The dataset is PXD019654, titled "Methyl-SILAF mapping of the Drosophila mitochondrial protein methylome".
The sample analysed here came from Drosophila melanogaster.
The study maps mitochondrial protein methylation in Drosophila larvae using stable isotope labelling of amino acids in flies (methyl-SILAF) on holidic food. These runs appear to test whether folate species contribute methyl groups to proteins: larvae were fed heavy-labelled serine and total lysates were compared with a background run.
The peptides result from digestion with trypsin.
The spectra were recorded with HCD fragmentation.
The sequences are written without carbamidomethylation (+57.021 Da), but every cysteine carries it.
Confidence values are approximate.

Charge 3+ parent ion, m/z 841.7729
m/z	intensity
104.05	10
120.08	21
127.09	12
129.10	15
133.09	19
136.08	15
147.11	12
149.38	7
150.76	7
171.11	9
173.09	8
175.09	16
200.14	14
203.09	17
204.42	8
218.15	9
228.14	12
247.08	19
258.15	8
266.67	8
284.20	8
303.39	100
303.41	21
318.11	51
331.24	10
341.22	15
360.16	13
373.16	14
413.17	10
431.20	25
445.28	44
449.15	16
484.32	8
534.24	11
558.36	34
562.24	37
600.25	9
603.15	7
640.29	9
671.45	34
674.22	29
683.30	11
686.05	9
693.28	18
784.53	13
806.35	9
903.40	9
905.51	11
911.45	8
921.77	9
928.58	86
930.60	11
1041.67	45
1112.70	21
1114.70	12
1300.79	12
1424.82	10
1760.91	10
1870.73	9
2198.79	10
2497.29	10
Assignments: 147.11 (y1), 218.15 (y2), 331.24 (y3), 445.28 (y4), 558.36 (y5), 671.45 (y6), 784.53 (y7), 928.58 (y9), 1041.67 (y10), 1112.70 (y11), 1300.79 (y13), 203.09 (b2), 318.11 (b3), 449.15 (b4), 562.24 (b5), 693.28 (b6), 129.10 (y1-H2O), 200.14 (y2-H2O), 175.09 (a2), 534.24 (a5), 171.11 (internal-GI), 173.09 (internal-TA), 228.14 (internal-LN), 247.08 (internal-MD), 258.15 (internal-ISG), 284.20 (internal-GIL), 341.22 (internal-LLN), 360.16 (internal-DML), 104.05 (Imm-M)
First choice: AMDMLMGGVDTTSTAISGILLNLAK
Assignment confidence: 0.99
Runners-up: none
Modifications: none | Molecular formula: C107H187N27O36S3 | Precursor mass error: +6.9 ppm | Explained intensity: 57% | Protein match: Probable cytochrome P450 12c1, mitochondrial (Cyp12c1, Q9VVR9) | Protein positions: 317-341 | Observed mass: 2522.297 Da | Peptide ends: one end was not made by the enzyme